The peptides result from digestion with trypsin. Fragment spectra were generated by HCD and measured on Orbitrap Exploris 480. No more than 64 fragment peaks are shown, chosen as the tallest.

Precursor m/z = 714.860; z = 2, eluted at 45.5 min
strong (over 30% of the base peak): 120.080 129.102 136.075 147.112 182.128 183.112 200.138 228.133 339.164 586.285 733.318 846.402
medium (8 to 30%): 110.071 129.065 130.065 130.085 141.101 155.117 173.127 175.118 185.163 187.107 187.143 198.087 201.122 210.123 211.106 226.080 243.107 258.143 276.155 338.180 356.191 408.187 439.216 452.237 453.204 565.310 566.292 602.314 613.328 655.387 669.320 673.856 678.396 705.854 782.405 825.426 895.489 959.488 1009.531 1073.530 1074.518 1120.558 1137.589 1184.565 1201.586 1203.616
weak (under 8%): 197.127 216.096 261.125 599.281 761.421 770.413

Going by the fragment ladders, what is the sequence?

A neutral mass of 1427.705 Da follows from the precursor at m/z 714.860 with charge 2+.

y series from the C-terminal end, starting value H2O + H+ (19.018):
y1 147.112: +128.094 = K
y2 276.155: +129.043 = E
y3 439.216: +163.061 = Y
y4 586.285: +147.069 = F
y5 733.318: +147.033 = M(+15.99)
y6 846.402: +113.084 = L/I
y7 959.488: +113.086 = L/I
y8 1073.530: +114.042 = N
y9 1201.586: +128.056 = Q
Whole peptide (MH+) minus the last y ion: 227.13 = perhaps A + R, or L/I + N, or Q + V (order unknown)

In the b series, reading runs from the N-terminus and begins at a proton (1.007):
b2 228.133: +227.126 = perhaps A + R, or L/I + N, or Q + V (order unknown)
b3 356.191: +128.058 = Q

Partial sequence: {227.126}QNLLM[+15.9949]FYEK. Any L could be I.

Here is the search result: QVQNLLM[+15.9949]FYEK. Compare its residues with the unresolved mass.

227.126: QV, 227.127 by calculation
Calculated mass 1427.712 Da; observed 1427.705 Da.

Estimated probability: 99%
Interpreted peaks:
147.112 y1
276.155 y2
439.216 y3
586.285 y4
733.318 y5
846.402 y6
959.488 y7
1073.530 y8
1201.586 y9
228.133 b2
356.191 b3
129.102 y1-H2O
130.085 y1-NH3
258.143 y2-H2O
669.320 y5-CH4SO
782.405 y6-CH4SO
895.489 y7-CH4SO
1009.531 y8-CH4SO
1137.589 y9-CH4SO
1184.565 y9-NH3
210.123 b2-H2O
211.106 b2-NH3
338.180 b3-H2O
339.164 b3-NH3
453.204 b4-NH3
565.310 b5-H2O
566.292 b5-NH3
678.396 b6-H2O
825.426 b7-H2O
200.138 a2
705.854 precursor-H2O++
243.107 int QN
261.125 int LM[+15.9949]
120.080 Imm-F
136.075 Imm-Y